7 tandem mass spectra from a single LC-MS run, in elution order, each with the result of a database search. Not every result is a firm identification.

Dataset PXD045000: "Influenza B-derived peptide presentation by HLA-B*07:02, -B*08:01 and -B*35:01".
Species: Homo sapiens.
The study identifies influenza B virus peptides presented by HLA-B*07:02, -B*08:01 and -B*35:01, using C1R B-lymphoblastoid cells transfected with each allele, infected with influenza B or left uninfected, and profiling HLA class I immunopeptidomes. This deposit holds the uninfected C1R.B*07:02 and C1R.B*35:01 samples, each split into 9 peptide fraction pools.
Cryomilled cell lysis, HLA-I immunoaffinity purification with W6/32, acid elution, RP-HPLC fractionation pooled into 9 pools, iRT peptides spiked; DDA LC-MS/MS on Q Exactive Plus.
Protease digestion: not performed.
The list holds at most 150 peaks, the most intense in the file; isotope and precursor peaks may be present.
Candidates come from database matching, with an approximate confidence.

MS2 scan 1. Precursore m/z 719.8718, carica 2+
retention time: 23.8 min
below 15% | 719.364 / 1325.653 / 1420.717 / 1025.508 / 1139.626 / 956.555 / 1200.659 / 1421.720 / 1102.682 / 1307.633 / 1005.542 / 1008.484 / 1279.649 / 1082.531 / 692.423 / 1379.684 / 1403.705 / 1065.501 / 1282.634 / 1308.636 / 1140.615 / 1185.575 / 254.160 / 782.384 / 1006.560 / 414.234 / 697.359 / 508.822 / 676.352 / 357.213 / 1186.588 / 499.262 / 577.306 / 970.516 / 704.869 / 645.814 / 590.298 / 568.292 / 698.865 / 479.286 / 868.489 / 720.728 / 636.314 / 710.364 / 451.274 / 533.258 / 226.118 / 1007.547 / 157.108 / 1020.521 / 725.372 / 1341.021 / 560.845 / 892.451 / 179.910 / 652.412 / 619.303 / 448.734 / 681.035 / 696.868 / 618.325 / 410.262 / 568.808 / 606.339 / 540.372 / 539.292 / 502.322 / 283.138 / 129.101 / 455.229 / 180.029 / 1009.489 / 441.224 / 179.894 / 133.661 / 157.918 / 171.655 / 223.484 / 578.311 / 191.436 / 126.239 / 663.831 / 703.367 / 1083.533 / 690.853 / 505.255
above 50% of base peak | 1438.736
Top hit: RPRSSSAGPEGPQL, about even
Marked peaks: 254.16 (b2), 357.21 (y3), 410.26 (b3), 414.23 (y4), 448.73 (b9 2+), 479.29 (b4-H2O), 533.26 (b11-NH3 2+), 590.30 (b12 2+), 645.81 (b13-NH3 2+), 697.36 (y7), 725.37 (b7-NH3), 782.38 (b8-NH3), 1008.48 (b10-NH3), 1009.49 (b10-NH3 13C), 1025.51 (b10), 1065.50 (b11-NH3), 1082.53 (b11), 1083.53 (b11 13C), 1185.58 (y12), 1186.59 (y12 13C), 1279.65 (a13), 1282.63 (y13), 1307.63 (b13), 1308.64 (b13 13C), 1438.74 (p)

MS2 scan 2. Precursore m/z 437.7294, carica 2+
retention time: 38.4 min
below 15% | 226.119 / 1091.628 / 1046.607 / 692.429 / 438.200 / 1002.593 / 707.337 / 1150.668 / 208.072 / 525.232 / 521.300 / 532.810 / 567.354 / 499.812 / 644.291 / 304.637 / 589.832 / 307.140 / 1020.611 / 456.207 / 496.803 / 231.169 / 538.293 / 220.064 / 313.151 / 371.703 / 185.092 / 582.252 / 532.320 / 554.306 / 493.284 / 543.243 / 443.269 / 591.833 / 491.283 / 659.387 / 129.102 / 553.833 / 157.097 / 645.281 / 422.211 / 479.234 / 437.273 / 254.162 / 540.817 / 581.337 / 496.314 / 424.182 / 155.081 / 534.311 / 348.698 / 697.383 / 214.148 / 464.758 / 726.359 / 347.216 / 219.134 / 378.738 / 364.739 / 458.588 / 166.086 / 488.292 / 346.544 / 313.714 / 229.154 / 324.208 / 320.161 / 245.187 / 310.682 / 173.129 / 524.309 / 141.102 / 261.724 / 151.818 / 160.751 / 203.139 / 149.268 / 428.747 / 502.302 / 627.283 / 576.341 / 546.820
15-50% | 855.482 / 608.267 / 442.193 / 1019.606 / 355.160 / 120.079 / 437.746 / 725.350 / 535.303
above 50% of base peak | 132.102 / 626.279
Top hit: SPQETTVL, highly likely
Explained intensity: 34% | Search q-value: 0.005
Marked peaks: 132.10 (y1), 157.10 (a2), 185.09 (b2), 231.17 (y2), 313.15 (b3), 355.16 (PQE internal), 424.18 (b4-H2O), 442.19 (b4), 456.21 (PQET internal), 525.23 (b5-H2O), 543.24 (b5), 626.28 (b6-H2O), 627.28 (b6-H2O 13C), 644.29 (b6), 725.35 (b7-H2O), 726.36 (b7-H2O 13C)

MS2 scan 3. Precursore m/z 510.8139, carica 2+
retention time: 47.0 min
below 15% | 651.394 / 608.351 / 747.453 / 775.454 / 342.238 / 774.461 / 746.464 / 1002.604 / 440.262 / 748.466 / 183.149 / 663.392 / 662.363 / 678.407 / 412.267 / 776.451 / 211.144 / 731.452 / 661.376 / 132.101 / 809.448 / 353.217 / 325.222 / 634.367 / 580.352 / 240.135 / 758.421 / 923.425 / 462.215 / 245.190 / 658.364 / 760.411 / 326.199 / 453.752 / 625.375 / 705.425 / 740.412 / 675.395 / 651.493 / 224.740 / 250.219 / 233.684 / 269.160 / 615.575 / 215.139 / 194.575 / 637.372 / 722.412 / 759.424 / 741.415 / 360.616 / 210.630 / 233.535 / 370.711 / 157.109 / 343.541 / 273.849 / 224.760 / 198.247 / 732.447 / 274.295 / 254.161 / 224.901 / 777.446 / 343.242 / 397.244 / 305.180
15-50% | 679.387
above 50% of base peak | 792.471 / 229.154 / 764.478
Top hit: RPSVPAALPL, highly likely
Explained intensity: 94% | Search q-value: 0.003
Marked peaks: 132.10 (y1), 211.14 (y2-H2O), 229.15 (y2), 240.14 (PAA internal), 254.16 (b2), 269.16 (b5 2+), 342.24 (y3), 343.24 (y3 13C), 353.22 (PAAL internal), 412.27 (a4), 440.26 (b4), 580.35 (a6), 608.35 (b6), 651.39 (a7), 661.38 (b7-H2O), 662.36 (b7-NH3), 679.39 (b7), 764.48 (a8), 774.46 (b8-H2O), 792.47 (b8)

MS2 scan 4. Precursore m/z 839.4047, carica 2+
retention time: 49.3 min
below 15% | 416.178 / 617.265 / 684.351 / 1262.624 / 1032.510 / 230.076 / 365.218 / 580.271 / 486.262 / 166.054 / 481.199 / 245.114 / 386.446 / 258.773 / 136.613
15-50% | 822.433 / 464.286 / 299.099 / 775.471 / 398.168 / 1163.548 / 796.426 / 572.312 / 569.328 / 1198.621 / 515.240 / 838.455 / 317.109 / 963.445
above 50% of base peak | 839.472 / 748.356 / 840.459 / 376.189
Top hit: DNSVVSLSQPKM[Oxidation]DEL, highly likely
Explained intensity: 35% | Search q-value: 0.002
Marked peaks: 230.08 (b2), 299.10 (b3-H2O), 317.11 (b3), 398.17 (b4-H2O), 416.18 (b4), 515.24 (b5), 684.35 (y6-CH4SO), 748.36 (y6), 963.45 (y8), 1163.55 (y10), 1198.62 (y11-CH4SO), 1262.62 (y11)

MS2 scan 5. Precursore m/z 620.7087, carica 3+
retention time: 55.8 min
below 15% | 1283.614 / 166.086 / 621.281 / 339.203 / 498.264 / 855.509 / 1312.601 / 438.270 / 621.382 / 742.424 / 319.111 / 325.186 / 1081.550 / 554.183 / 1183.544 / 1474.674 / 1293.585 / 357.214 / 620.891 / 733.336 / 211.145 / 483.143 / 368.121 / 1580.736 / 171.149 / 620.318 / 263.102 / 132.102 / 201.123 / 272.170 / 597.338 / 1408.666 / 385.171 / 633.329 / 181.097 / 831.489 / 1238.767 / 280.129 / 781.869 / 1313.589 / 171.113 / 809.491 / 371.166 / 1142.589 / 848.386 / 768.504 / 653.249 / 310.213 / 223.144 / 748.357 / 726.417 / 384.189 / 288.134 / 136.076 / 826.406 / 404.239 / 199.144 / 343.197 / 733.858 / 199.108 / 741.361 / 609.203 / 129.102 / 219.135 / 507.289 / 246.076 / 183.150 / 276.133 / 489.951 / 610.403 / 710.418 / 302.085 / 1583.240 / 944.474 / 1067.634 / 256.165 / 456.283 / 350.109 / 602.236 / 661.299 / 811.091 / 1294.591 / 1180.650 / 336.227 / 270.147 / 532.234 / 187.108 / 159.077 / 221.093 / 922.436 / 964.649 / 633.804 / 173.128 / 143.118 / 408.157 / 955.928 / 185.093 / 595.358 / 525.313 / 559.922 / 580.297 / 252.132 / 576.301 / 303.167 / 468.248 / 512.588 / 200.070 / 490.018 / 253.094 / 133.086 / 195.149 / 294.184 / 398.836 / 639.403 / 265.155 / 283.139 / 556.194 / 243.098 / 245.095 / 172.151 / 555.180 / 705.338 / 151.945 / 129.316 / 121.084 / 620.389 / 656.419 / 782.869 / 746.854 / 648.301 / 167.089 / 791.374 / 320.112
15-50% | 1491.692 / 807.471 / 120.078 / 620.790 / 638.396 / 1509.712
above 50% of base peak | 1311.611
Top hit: VVPLKGQAFLPLVPEPR, almost certain
Explained intensity: 14% | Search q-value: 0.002
Marked peaks: 120.08 (imm F), 171.15 (a2), 172.15 (a2 13C), 199.14 (b2), 272.17 (y2), 384.19 (y3-NH3), 404.24 (y7 2+), 498.26 (y4), 525.31 (y9-H2O 2+), 580.30 (y5-NH3), 597.34 (y5), 710.42 (y6), 726.42 (y13 2+), 807.47 (y7), 831.49 (y15 2+), 1067.63 (y9)

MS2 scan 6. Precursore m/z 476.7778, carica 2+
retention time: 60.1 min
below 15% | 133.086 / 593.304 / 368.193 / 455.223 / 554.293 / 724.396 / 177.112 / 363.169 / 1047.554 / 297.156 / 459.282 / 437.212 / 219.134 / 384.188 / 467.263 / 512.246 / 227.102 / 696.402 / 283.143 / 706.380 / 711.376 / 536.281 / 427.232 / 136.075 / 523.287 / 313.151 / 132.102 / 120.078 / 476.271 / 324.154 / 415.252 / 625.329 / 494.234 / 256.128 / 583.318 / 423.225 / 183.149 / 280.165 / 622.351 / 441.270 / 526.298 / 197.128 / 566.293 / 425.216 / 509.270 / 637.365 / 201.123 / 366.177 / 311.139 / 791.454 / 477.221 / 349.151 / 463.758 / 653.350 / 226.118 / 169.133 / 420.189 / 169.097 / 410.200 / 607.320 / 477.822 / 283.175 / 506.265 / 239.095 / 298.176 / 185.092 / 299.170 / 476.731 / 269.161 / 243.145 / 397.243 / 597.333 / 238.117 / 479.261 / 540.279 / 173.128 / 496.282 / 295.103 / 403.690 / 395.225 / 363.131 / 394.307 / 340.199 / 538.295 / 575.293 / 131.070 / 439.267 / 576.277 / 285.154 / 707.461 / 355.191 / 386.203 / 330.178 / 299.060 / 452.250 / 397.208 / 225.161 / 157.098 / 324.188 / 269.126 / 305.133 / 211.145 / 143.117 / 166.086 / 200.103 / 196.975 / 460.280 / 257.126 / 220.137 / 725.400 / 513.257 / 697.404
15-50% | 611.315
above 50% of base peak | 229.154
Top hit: SPAGAAVGIPL, almost certain
Explained intensity: 62% | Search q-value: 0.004
Marked peaks: 132.10 (y1), 157.10 (a2), 169.10 (PA internal), 185.09 (b2), 200.10 (AGA internal), 211.15 (y2-H2O), 226.12 (PAG internal), 229.15 (y2), 238.12 (b3-H2O), 256.13 (b3), 285.15 (a4), 297.16 (PAGA internal), 299.17 (GAAV internal), 313.15 (b4), 366.18 (b5-H2O), 368.19 (PAGAA internal), 384.19 (b5), 427.23 (a6), 437.21 (b6-H2O), 455.22 (b6), 467.26 (PAGAAV internal), 526.30 (a7), 536.28 (b7-H2O), 554.29 (b7), 583.32 (a8), 593.30 (b8-H2O), 611.32 (b8), 696.40 (a9), 697.40 (a9 13C), 706.38 (b9-H2O), 724.40 (b9), 725.40 (b9 13C)

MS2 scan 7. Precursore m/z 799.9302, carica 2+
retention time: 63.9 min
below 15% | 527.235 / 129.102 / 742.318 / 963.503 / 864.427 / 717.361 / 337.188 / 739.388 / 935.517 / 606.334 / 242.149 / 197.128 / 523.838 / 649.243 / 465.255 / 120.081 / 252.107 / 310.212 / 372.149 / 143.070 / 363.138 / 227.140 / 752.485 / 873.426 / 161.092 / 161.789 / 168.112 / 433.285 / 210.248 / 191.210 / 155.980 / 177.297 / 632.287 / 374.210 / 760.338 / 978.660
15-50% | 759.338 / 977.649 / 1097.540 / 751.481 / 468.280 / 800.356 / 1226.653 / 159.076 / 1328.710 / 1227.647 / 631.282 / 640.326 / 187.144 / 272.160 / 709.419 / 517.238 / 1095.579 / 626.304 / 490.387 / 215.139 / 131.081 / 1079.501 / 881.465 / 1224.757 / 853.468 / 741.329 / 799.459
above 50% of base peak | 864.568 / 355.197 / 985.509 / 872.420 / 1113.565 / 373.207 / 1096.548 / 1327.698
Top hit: SALTIQLIQNHFVD, almost certain
Explained intensity: 59% | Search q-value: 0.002
Marked peaks: 120.08 (imm F), 131.08 (a2), 159.08 (b2), 187.14 (LT-CO internal), 197.13 (LT-H2O internal), 215.14 (LT internal), 242.15 (IQ internal), 252.11 (NH internal), 272.16 (b3), 355.20 (b4-H2O), 373.21 (b4), 374.21 (b4 13C), 468.28 (b5-H2O), 517.24 (y4), 527.24 (QNHF internal), 631.28 (y5), 632.29 (y5 13C), 709.42 (b7-H2O), 741.33 (y6-H2O), 742.32 (y6-NH3), 759.34 (y6), 760.34 (y6 13C), 872.42 (y7), 873.43 (y7 13C), 985.51 (y8), 1096.55 (y9-NH3), 1113.57 (y9), 1226.65 (y10), 1227.65 (y10 13C), 1327.70 (y11), 1328.71 (y11 13C)